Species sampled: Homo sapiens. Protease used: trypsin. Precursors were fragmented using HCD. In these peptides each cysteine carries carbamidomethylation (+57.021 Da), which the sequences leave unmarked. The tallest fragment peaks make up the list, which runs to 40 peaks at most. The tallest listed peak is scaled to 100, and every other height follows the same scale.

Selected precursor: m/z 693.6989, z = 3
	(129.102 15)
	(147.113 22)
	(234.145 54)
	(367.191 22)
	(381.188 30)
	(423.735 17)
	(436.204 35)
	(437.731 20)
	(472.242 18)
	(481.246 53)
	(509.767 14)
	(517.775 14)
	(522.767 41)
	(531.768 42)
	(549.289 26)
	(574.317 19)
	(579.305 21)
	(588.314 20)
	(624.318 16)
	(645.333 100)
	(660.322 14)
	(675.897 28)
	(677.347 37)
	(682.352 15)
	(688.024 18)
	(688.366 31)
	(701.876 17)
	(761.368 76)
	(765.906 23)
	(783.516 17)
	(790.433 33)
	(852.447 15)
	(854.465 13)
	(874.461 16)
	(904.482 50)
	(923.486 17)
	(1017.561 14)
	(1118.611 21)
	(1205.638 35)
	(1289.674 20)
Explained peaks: 147.113 is y1+ | 234.145 is y2+ | 436.204 is y4+ | 549.289 is y5+ | 677.347 is y6+ | 790.433 is y7+ | 904.482 is y8+ | 1017.561 is y9+ | 1118.611 is y10+ | 1205.638 is y11+ | 624.318 is b5+ | 761.368 is b6+ | 381.188 is b6++ | 874.461 is b7+ | 437.731 is b7++ | 481.246 is b8++ | 531.768 is b9++ | 588.314 is b10++ | 1289.674 is b11+ | 645.333 is b11++ | 701.876 is b12++ | 765.906 is b13++ | 923.486 is b16++ | 129.102 is y1-H2O+ | 660.322 is y6-NH3+ | 472.242 is b8-H2O++ | 522.767 is b9-H2O++ | 579.305 is b10-H2O++ | 688.024 is p-NH3+++
Best candidate: (pyro)-QNLERHISTLNIQLSDSK 0.99
Formula: C88H147N27O31
Monoisotopic mass: 2078.0756 Da
Mass error: -0.4 ppm
Bonds covered: 12 of 17
Protein: Myosin-11 (MYH11, P35749)
Organism: Homo sapiens
Precursor neutral mass: 2078.075 Da
Order taken from the database: Q1-R5, S15-D16